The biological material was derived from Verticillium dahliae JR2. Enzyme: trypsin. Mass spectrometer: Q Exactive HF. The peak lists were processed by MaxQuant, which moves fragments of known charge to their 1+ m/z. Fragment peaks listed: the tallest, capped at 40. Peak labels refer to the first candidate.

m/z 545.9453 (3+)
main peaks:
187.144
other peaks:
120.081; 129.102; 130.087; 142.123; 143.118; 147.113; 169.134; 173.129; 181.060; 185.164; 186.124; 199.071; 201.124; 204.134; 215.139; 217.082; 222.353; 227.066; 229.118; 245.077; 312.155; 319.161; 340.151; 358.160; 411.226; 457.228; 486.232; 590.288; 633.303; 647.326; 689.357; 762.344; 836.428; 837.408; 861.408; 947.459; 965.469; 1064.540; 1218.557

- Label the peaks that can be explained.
  187.14: a2+ | 965.47: y8+ | 245.08: internal ED | 204.13: y2+ | 358.16: internal IED | 215.14: b2+ | 201.12: internal DL-CO | 229.12: internal DL | 836.43: y7+ | 227.07: internal ED-H2O | 1064.54: y9+ | 129.10: y1-H2O+ | 319.16: y3+ | 147.11: y1+ | 340.15: internal IED-H2O | 130.09: y1-NH3+ | 689.36: y6+ | 590.29: y5+ | 186.12: y2-H2O+ | 457.23: internal EDLV | 486.23: internal VRDN[Deamidated] | 120.08: imm(F) | 217.08: internal ED-CO

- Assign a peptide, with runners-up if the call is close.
  TIEDLVEFVRDN[Deamidated]GK - confident, 99%

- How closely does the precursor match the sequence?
  The calculated m/z is 545.9457, so the error is -0.7 ppm.

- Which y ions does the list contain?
  y1, y2, y3, y5, y6, y7, y8 and y9.

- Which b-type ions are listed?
  b2.